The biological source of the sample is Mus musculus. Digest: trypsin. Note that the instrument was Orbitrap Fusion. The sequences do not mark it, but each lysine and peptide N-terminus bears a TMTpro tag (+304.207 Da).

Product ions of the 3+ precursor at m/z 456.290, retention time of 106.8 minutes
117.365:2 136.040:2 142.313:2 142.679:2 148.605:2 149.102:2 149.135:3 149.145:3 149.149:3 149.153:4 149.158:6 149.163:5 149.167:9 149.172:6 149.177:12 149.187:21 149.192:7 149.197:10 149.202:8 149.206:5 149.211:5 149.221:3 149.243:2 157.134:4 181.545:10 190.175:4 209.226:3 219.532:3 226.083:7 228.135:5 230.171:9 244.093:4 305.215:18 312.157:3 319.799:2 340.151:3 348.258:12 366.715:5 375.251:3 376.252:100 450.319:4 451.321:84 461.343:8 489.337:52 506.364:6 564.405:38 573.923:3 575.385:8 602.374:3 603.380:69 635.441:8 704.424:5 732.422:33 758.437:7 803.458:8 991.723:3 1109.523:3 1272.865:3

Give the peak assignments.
{"y1": 451.321, "y2": 564.405, "y3": 635.441, "b1": 376.252, "b2": 489.337, "b3": 603.380, "b4": 732.422, "b5": 803.458, "a1": 348.258, "a2": 461.343, "a3": 575.385, "a4": 704.424, "int. NE-H2O": 226.083, "int. LN": 228.135, "int. NE": 244.093, "cleaved tag": 305.215}

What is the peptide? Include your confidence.
ALNEALK, confident

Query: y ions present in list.
y1, y2 and y3.

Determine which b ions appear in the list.
b1, b2, b3, b4 and b5.

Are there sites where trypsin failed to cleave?
It has none.